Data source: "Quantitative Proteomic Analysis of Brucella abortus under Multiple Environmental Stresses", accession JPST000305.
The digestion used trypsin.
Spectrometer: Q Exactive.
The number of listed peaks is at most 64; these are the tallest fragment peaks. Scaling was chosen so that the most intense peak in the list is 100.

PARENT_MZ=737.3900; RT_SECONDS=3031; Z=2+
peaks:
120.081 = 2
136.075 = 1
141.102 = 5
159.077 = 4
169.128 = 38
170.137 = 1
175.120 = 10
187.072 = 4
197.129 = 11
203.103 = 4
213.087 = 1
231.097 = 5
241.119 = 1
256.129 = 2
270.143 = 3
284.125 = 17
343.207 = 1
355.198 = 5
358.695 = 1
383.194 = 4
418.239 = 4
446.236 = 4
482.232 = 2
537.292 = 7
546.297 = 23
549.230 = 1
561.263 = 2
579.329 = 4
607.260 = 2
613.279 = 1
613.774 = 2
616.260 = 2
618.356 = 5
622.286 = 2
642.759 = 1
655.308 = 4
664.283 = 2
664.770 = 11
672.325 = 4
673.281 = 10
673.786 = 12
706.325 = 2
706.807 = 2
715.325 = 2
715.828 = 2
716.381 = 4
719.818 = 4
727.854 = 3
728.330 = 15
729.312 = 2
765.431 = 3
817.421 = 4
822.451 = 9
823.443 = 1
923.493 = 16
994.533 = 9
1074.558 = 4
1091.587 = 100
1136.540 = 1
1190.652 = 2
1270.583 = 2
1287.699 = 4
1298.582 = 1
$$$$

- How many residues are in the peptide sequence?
  15 amino acid residues.

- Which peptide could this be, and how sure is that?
  GEPVPATGFSIGVSR
Assignment confidence: 0.99
Competing matches: n/a

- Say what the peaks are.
  y1 = 175.120; y4 = 418.239; y6 = 618.356; y7 = 765.431; y8 = 822.451; y9 = 923.493; y10 = 994.533; y11 = 1091.587; y11++ = 546.297; y12 = 1190.652; y13 = 1287.699; b2 = 187.072; b3 = 284.125; b4 = 383.194; y3-H2O = 343.207; y11-NH3 = 1074.558; y11-H2O++ = 537.292; a2 = 159.077; a3 = 256.129; a4 = 355.198; internal-PV = 197.129; internal-PAT = 270.143; imm. F = 120.081

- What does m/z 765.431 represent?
  m/z 765.431 is y7: the last 7 residues (FSIGVSR), charge 1+.

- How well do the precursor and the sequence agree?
  Theoretical m/z = 737.3884, thus error = +2.1 ppm.

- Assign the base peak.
  m/z 1091.587 represents y11, namely the last 11 residues (PATGFSIGVSR), charge 1+.